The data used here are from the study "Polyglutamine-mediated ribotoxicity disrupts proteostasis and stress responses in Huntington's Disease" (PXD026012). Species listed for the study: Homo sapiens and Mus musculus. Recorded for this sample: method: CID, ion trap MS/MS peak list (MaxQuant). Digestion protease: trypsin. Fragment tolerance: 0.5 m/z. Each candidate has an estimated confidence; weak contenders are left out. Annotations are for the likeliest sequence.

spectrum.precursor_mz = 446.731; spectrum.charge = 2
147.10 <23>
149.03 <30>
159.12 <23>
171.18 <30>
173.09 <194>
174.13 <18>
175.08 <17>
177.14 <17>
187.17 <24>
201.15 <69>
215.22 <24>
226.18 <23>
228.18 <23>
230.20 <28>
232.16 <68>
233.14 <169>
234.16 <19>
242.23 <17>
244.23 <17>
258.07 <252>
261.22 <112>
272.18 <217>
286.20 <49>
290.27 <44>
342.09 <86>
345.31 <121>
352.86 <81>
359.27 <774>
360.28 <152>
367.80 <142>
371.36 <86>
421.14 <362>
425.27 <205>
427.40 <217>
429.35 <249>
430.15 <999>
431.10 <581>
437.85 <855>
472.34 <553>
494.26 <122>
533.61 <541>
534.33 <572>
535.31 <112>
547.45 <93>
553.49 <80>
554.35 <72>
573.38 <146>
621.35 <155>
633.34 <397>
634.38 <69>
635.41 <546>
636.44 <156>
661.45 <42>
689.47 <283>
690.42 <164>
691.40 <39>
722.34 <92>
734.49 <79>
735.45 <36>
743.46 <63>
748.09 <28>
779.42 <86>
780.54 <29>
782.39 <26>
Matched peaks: y2 +PR = 272.18; y3 +S = 359.27; y4 +L = 472.34; y5 +Y = 635.41; y6 +V = 734.49; y6++ = 367.80; b1 +[Carbamyl]-D = 159.12; b2 +V = 258.07; b3 +Y = 421.14; b4 +L = 534.33; b5 +S = 621.35; a2 = 230.20; p-H2O++ = 437.85; y3 isotope = 360.28; b4 isotope = 535.31; y5 isotope = 636.44; y6 isotope = 735.45
Match: [Carbamyl]-DVYLSPR - 0.90
Modified residues: carbamylation on the N-terminus
Formula: C39H61N11O13
Matched intensity: 46%
Backbone bonds with an ion: 5 of 6
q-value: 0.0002
Measured neutral mass: 891.447 Da